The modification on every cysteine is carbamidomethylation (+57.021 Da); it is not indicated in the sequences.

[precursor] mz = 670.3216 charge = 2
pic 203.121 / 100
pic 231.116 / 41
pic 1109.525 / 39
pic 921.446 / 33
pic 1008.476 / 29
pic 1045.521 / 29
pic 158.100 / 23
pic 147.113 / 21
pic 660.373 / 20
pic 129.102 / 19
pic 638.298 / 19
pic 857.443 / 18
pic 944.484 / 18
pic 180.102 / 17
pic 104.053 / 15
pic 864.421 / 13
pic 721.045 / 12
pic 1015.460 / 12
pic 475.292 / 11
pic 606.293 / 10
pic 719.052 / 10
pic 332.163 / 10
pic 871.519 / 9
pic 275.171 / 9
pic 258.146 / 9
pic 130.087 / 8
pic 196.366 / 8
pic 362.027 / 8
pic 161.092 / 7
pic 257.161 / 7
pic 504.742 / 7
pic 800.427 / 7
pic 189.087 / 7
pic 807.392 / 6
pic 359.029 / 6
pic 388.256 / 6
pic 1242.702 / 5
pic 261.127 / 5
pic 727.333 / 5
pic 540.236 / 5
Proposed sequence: MVTSGGM(ox)GQSLQK (very high)
Intensity explained: 75%
From protein: Succinate-semialdehyde dehydrogenase (SMACR_00212, A0A8S9A7Z7)
Position in protein: 525-537
Protein's organism: Sordaria macrospora
Precursor neutral mass: 1338.629 Da
Assigned peaks:
pic 203.121 / 100 "a2"
pic 231.116 / 41 "b2"
pic 1109.525 / 39 "y11"
pic 921.446 / 33 "y9"
pic 1008.476 / 29 "y10"
pic 1045.521 / 29 "y11-CH4SO"
pic 158.100 / 23 "unknown"
pic 147.113 / 21 "y1"
pic 660.373 / 20 "y6"
pic 129.102 / 19 "y1-H2O"
pic 638.298 / 19 "unknown"
pic 857.443 / 18 "y9-CH4SO"
pic 944.484 / 18 "y10-CH4SO"
pic 180.102 / 17 "unknown"
pic 104.053 / 15 "immonium M"
pic 864.421 / 13 "y8"
pic 721.045 / 12 "unknown"
pic 1015.460 / 12 "unknown"
pic 475.292 / 11 "y4"
pic 606.293 / 10 "unknown"
pic 719.052 / 10 "unknown"
pic 332.163 / 10 "b3"
pic 871.519 / 9 "unknown"
pic 275.171 / 9 "y2"
pic 258.146 / 9 "y2-NH3"
pic 130.087 / 8 "y1-NH3"
pic 196.366 / 8 "unknown"
pic 362.027 / 8 "unknown"
pic 161.092 / 7 "TS-CO internal"
pic 257.161 / 7 "y2-H2O"
pic 504.742 / 7 "y10 2+"
pic 800.427 / 7 "y8-CH4SO"
pic 189.087 / 7 "TS internal"
pic 807.392 / 6 "unknown"
pic 359.029 / 6 "unknown"
pic 388.256 / 6 "y3"
pic 1242.702 / 5 "unknown"
pic 261.127 / 5 "unknown"
pic 727.333 / 5 "unknown"
pic 540.236 / 5 "unknown"

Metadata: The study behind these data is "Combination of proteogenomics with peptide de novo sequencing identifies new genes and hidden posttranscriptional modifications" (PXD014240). Organism of origin: Sordaria macrospora. Conditions of this sample: strain: R19027 (wild type); genotype: wild type; genome: PRJNA391581; material: mycelium; time: 7 days; medium: BMM liquid medium; method: trypsin digestion, pH 8. Peptides were generated by digestion with trypsin.